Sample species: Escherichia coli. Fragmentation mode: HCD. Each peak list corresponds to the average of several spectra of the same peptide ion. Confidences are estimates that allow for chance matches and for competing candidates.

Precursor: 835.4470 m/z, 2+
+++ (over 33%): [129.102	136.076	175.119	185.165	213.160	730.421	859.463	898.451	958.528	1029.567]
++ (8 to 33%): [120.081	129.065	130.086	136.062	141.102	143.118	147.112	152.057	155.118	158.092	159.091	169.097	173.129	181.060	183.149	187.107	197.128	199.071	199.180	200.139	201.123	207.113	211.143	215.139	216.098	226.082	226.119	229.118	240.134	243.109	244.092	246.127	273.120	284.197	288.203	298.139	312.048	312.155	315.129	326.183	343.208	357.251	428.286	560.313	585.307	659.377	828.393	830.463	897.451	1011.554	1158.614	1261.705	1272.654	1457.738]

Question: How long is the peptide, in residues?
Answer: Peptide length = 16 residues.

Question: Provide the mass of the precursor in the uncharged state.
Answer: It is 1668.879 Da, since (m/z − 1.00728) × 2 gives that value.

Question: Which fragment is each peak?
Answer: 175.119 [y1], 288.203 [y2], 560.313 [y5], 659.377 [y6], 730.421 [y7], 859.463 [y8], 958.528 [y9], 1029.567 [y10], 1158.614 [y11], 1272.654 [y12], 1457.738 [y14], 213.160 [b2], 158.092 [y1-NH3], 1011.554 [y10-H2O], 185.165 [a2], 169.097 [VS-H2O internal], 187.107 [VS internal], 201.123 [VD[+14.0157]-CO internal], 216.098 [NE-CO internal], 226.082 [NE-H2O internal], 229.118 [VD[+14.0157] internal], 243.109 [QN internal], 244.092 [NE internal], 273.120 [SNA internal], 315.129 [NEA internal]

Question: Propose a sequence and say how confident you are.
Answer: VIGQNEAVD[+14.0157]AVSNAIR (confidence 0.99)

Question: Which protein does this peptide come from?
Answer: Chaperone protein ClpB (clpB, P63284), residues 570 to 585.